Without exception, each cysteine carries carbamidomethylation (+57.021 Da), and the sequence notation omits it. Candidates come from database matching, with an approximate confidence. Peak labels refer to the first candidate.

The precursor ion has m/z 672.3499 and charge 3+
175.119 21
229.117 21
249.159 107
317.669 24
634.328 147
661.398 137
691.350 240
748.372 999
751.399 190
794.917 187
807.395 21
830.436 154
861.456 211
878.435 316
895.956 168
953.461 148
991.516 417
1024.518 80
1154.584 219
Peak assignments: 175.119 y1, 634.328 y6, 317.669 y6(2+), 691.350 y7, 748.372 y8, 861.456 y9, 1024.518 y10, 807.395 b8, 878.435 b9, 991.516 b10, 1154.584 b11
Ranked matches: {"EAILHGADAIYIGGPSFGAR": 0.90}
Calculated mass: 2014.0272 Da
Precursor mass error: +0.3 ppm
Share of listed intensity explained: 71%
Cleavages seen: 8 of 19
Protein match: Peptidase (ydcP, Q88H64)
Location: 22-41
Protein's organism: Pseudomonas putida
Residues the ladder does not order: E1-D8, P15-A19

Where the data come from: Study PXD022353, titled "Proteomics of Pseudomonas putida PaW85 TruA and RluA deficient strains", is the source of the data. The sample analysed here came from Pseudomonas putida KT2440. Experimental condition: strain: PaW85 (KT2440 isogenic); material: whole cells; genotype: wild type; medium: M9 glucose + casamino acids; time: mid-log phase. enzyme=trypsin. Data acquired on LTQ Orbitrap XL.